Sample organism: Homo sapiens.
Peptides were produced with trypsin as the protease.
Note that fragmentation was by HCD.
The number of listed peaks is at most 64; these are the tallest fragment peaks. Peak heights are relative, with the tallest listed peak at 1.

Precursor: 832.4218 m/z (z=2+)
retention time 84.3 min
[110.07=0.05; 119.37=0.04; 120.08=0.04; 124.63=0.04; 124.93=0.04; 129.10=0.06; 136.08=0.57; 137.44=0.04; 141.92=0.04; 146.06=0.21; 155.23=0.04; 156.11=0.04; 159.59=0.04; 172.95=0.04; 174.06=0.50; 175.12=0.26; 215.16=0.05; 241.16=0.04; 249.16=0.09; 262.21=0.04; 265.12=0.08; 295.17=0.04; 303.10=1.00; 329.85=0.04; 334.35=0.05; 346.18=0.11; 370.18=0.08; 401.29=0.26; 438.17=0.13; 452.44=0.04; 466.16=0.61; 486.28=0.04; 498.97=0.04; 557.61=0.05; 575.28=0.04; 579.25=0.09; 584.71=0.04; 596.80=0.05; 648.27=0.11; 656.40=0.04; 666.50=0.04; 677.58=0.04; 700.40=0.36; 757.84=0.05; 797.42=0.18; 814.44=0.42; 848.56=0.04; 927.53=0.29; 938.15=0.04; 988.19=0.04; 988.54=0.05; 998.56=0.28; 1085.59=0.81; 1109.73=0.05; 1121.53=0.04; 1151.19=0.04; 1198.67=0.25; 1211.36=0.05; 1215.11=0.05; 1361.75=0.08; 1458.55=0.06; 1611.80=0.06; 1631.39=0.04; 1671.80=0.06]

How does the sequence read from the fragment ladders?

The precursor m/z of 832.4218 at charge 2+ translates to a neutral mass of 1662.829 Da.

y-ion ladder, read starting at the C-terminus, from H2O plus a proton (19.018):
y1 175.12: +156.10 = R
y3 401.29: +226.17 = a mass that would fit L/I + L/I
y(n) 700.40: +299.11 = a gap that this step does not resolve
y(n) 814.44: +114.04 = N
y(n) 927.53: +113.09 = L/I
y(n) 998.56: +71.03 = A
y(n) 1085.59: +87.03 = S
y(n) 1198.67: +113.08 = L/I
y(n) 1361.75: +163.08 = Y
Delta mass, final y ion to intact peptide (MH+): 302.09 = a gap that this step does not resolve

b-ion ladder, read starting at the N-terminus, from a single proton (1.007):
b1 174.06: +173.05 = M with the terminal +42.01
b2 303.10: +129.04 = E
b3 466.16: +163.06 = Y
b4 579.25: +113.09 = L/I

Result: [Acetyl]-MEYLSALN[299.11][226.17]R, incomplete where a mass is shown. L = Leu or Ile.

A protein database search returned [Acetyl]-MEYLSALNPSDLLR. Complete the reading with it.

PSD accounts for the 299.11 gap (calc. 299.112).
LL accounts for the 226.17 gap (calc. 226.168).
Whole peptide: calculated 1662.829 Da, measured 1662.829.

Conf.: 0.99
Peak identities: 136.08 imm(Y) | 146.06 a(1) | 174.06 b(1) | 175.12 y(1) | 303.10 b(2) | 401.29 y(3) | 438.17 a(3) | 466.16 b(3) | 579.25 b(4) | 648.27 b(5)-H2O | 700.40 y(6) | 797.42 y(7)-NH3 | 814.44 y(7) | 927.53 y(8) | 998.56 y(9) | 1085.59 y(10) | 1198.67 y(11) | 1361.75 y(12)